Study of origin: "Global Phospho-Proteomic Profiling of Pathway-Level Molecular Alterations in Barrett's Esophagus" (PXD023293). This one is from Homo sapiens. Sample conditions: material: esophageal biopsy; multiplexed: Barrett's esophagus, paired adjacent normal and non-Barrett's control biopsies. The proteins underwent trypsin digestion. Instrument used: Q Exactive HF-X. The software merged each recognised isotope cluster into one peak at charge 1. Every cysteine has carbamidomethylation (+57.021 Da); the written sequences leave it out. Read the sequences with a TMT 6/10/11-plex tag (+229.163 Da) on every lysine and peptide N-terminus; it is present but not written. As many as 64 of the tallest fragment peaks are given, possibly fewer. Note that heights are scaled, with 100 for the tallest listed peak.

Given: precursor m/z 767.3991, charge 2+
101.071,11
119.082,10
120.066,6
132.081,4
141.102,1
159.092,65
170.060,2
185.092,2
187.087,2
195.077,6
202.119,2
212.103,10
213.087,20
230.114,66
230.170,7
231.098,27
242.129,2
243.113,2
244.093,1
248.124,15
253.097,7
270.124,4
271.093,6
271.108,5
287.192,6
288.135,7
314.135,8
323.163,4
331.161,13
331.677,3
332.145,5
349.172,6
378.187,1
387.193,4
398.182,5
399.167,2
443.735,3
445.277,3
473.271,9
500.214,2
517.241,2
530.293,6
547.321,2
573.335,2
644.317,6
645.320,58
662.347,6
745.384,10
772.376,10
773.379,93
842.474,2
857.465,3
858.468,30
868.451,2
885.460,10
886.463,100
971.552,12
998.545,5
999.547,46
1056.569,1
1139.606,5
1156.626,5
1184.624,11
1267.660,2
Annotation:
* 886.463 = b6
* 773.379 = b5
* 230.114 = y2-H2O
* 159.092 = W immonium
* 645.320 = b4
* 999.547 = b7
* 858.468 = a6
* 231.098 = y2-NH3
* 248.124 = y2
* 331.161 = y3-H2O
* 971.552 = a7
* 101.071 = Q immonium
* 745.384 = a5
* 473.271 = b2
* 288.135 = internal WT
* 230.170 = intact tag
* 530.293 = b3
* 287.192 = b1
* 349.172 = y3
* 120.066 = y1
* 332.145 = y3-NH3
* 270.124 = internal WT-H2O
* 445.277 = a2
* 517.241 = y4-H2O
* 868.451 = b6-H2O
* 244.093 = internal DQ
Interpretation: GWGDQLIWTQT [very high, 99%]
PTMs: only the fixed ones
Bond coverage: 10 of 10
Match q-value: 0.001
From protein: Anterior gradient protein 2 homolog (AGR2, O95994)
Order taken from the database: none